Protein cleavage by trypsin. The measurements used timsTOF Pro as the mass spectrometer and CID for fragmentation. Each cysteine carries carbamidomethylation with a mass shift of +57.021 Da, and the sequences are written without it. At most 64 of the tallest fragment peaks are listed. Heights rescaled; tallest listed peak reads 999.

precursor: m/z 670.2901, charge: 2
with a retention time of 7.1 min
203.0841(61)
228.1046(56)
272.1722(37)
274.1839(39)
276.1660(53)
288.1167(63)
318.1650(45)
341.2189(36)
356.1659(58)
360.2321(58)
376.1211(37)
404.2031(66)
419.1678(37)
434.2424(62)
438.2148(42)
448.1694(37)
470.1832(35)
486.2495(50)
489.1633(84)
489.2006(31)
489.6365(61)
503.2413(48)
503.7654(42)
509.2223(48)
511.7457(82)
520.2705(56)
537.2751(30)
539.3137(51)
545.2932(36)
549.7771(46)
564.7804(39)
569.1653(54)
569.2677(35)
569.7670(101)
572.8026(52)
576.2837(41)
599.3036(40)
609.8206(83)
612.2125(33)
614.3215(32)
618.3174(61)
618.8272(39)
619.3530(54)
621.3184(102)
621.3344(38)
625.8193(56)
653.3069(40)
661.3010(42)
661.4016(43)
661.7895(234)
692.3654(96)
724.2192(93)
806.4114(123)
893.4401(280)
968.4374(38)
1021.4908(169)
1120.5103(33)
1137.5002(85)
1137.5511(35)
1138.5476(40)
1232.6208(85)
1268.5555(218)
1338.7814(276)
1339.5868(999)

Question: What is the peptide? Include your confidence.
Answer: AMDESNATCGKR
Assignment confidence: 99%

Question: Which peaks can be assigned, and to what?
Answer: 203.0841 [b2]; 360.2321 [y3]; 376.1211 [int(MDE)]; 438.2148 [y8-H2O²⁺]; 503.2413 [y4-NH3]; 511.7457 [y9²⁺]; 520.2705 [y4]; 621.3184 [y5]; 661.3010 [prec-H2O²⁺]; 661.7895 [prec-NH3²⁺]; 692.3654 [y6]; 806.4114 [y7]; 893.4401 [y8]; 1137.5002 [y10]; 1268.5555 [y11]; 1339.5868 [prec]